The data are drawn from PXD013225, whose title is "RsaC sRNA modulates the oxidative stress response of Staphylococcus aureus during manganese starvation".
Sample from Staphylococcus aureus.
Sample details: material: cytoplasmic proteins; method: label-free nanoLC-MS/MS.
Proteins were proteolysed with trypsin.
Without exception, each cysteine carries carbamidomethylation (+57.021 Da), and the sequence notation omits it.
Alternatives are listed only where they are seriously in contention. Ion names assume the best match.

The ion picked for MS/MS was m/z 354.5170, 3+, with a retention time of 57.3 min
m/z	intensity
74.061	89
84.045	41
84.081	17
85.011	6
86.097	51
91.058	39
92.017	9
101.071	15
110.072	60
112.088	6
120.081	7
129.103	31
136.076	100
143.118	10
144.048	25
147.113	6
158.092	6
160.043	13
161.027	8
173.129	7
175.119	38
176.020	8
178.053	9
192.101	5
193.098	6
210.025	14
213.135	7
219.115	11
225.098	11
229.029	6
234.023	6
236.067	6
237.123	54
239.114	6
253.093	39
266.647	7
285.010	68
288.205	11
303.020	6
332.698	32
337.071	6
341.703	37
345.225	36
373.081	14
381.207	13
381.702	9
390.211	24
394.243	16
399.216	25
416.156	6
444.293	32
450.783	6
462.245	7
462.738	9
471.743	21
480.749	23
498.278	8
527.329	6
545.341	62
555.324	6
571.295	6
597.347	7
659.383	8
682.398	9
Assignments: 74.061 = a1 | 86.097 = L/I immonium | 110.072 = H immonium | 112.088 = R-NH3 immonium | 136.076 = Y immonium | 158.092 = y1-NH3 | 175.119 = y1 | 225.098 = internal DH-CO | 237.123 = a2 | 239.114 = internal HT | 253.093 = internal DH | 288.205 = y2 | 332.698 = y6-H2O²⁺ | 341.703 = y6²⁺ | 345.225 = y3 | 390.211 = y7-H2O²⁺ | 399.216 = y7²⁺ | 416.156 = internal YDH | 444.293 = y4 | 471.743 = y8-H2O²⁺ | 480.749 = y8²⁺ | 527.329 = y5-H2O | 545.341 = y5 | 682.398 = y6
Plausible peptides:
1) TYDHTVGIR: near certain, 99%
Mass error: -0.9 ppm
From protein: GMP synthase [glutamine-hydrolyzing] (guaA, P64296)
Residues: 453-461
Species: Staphylococcus aureus
Measured neutral mass: 1060.529 Da